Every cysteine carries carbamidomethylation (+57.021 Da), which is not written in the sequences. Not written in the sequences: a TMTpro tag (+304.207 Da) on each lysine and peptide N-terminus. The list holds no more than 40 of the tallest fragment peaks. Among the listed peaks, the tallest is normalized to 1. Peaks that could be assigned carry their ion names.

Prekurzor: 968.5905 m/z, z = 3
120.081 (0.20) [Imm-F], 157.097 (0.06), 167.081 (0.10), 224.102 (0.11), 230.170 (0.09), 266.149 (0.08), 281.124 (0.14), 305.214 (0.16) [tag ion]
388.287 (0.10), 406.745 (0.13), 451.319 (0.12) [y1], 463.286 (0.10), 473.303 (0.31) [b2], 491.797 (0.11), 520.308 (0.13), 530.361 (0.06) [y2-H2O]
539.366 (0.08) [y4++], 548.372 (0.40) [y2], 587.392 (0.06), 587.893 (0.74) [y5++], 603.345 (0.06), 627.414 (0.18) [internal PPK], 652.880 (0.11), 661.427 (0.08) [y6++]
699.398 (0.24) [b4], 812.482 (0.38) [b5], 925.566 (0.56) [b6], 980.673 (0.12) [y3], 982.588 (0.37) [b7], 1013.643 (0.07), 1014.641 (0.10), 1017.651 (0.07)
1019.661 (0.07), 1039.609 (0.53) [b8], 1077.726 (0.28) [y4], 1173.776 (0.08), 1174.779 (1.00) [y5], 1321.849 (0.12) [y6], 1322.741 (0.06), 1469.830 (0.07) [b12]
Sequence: PAPELLGGPSVFLFPPKPK
Estimated confidence: almost certain
Mods: only the fixed ones | Molecular formula: C122[13C]21H226N24[15N]6O32 | Monoisotopic mass: 2902.7506 Da | Precursor error: -0.3 ppm | Bond coverage: 13 of 18 | Precursor neutral mass: 2902.750 Da | Termini: one end was not made by the enzyme | Stretches of unproven order: P1-A2, P3-E4, P9-F12

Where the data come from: The material is from Homo sapiens. The peptides come from proteins digested with trypsin. Which instrument and fragmentation? Orbitrap Exploris 480 and HCD.